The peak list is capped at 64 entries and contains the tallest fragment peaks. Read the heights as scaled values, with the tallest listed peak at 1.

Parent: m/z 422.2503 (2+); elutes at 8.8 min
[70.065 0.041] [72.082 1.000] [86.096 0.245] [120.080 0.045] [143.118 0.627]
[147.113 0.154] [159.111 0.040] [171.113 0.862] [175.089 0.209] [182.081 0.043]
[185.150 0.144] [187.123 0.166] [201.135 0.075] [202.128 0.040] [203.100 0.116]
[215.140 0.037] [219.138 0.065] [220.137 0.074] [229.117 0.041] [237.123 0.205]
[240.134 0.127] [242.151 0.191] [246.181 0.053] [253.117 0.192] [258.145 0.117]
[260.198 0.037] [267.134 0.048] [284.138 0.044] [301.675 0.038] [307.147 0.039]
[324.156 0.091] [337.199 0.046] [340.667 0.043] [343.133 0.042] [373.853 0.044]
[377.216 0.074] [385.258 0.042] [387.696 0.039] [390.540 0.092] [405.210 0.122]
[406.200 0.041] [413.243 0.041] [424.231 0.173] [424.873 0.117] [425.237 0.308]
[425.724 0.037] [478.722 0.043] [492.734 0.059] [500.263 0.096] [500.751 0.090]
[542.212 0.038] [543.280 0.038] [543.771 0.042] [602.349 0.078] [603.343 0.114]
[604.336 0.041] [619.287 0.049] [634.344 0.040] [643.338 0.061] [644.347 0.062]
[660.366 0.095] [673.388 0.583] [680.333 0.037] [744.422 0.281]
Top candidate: VAADQLVK
Assignment confidence: 95%
Alternatives: none
PTMs: none; Chemical formula: C37H66N10O12; Calculated mass: 842.4862 Da; Precursor mass error: -0.1 ppm; Matched intensity: 51%; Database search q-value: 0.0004; Protein: Pyrophosphate--fructose 6-phosphate 1-phosphotransferase (pfp, G4STG9); Position in protein: 104-111; Measured neutral mass: 842.486 Da; Stretches of unproven order: D4-L6
Ion assignments: imm V (72.082); imm L/I (86.096); a2+ (143.118); y1+ (147.113); b2+ (171.113); b3+ (242.151); y2+ (246.181); y5++ (301.675); y6++ (337.199); prec-H2O++ (413.243); y5+ (602.349); y6+ (673.388); y7+ (744.422)

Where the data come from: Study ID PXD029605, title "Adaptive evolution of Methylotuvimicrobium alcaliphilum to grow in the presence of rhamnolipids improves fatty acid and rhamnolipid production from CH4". Source species: Methylotuvimicrobium alcaliphilum 20Z. Sample conditions: material: cells; medium: Pi medium with methane. For digestion, trypsin was used. For these measurements the instrument was 6550 iFunnel Q-TOF LC/MS.